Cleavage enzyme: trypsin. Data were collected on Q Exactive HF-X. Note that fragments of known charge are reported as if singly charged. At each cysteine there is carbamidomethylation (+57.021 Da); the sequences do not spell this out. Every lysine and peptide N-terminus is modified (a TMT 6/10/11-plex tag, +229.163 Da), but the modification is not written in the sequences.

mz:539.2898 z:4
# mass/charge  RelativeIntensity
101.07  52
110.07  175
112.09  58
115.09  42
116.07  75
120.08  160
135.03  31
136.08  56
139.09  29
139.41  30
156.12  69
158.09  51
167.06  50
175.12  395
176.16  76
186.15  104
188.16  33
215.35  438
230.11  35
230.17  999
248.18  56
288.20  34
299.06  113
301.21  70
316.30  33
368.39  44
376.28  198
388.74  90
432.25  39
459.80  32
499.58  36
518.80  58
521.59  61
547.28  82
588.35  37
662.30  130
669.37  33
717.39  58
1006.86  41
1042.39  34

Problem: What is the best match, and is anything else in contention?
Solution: AMDDKRFDEATQLR - 0.99

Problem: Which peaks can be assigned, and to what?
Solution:
  101.07 Q immonium
  112.09 R-NH3 immonium
  120.08 F immonium
  158.09 y(1)-NH3+
  175.12 y(1)+
  230.17 intact tag
  288.20 y(2)+
  301.21 b(1)+
  432.25 b(2)+
  547.28 b(3)+
  588.35 y(5)+
  662.30 b(4)+
  717.39 y(6)+

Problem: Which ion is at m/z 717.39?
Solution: The peak at m/z 717.39 is assigned to y(6)+, which represents the last 6 residues (EATQLR), charge 1+.

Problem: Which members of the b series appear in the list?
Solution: b1, b2, b3 and b4.

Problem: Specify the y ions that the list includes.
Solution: y1, y2, y5 and y6.